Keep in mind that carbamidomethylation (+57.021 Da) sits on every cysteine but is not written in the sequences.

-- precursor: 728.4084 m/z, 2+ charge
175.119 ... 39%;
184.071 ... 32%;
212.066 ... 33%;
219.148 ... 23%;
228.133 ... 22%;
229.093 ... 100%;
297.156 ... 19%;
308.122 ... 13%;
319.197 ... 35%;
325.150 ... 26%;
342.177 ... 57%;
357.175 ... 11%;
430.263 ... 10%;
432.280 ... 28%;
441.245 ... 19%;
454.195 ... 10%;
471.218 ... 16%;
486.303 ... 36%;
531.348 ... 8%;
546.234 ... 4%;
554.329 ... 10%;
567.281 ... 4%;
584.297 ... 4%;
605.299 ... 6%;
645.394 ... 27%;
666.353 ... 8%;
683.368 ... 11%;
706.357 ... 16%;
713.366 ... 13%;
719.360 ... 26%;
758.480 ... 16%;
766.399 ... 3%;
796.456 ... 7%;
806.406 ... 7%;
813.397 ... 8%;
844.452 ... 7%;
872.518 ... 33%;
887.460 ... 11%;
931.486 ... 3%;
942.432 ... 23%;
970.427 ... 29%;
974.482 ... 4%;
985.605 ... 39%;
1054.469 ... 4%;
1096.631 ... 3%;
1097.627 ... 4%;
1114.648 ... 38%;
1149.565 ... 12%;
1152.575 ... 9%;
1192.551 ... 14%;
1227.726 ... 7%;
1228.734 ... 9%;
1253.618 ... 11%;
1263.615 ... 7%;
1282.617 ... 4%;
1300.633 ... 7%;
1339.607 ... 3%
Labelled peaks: {"319.197": "y3", "432.280": "y4", "531.348": "y5", "645.394": "y6", "758.480": "y7", "872.518": "y8", "985.605": "y9", "1114.648": "y10", "1227.726": "y11", "229.093": "b2", "342.177": "b3", "471.218": "b4", "584.297": "b5", "1096.631": "y10-H2O", "1097.627": "y10-NH3", "212.066": "b2-NH3", "325.150": "b3-NH3", "454.195": "b4-NH3", "567.281": "b5-NH3", "228.133": "int. NL", "357.175": "int. NLE", "441.245": "int. NINV", "1228.734": "y11 M+1"}
Peptide call: NNLELNINVITAK
Estimated confidence: 0.99
Modifications: none; Chemical formula: C63H110N18O21; Monoisotopic mass: 1454.8093 Da; Precursor error: -4.8 ppm; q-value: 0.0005; Protein: Apolipoprotein B-100 (apoba, A0A1S3SQ44); Species: Salmo salar

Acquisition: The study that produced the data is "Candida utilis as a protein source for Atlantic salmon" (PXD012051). The biological source of the sample is Salmo salar. Sample details: material: blood plasma. The peptides come from proteins digested with trypsin. Instrument: Q Exactive.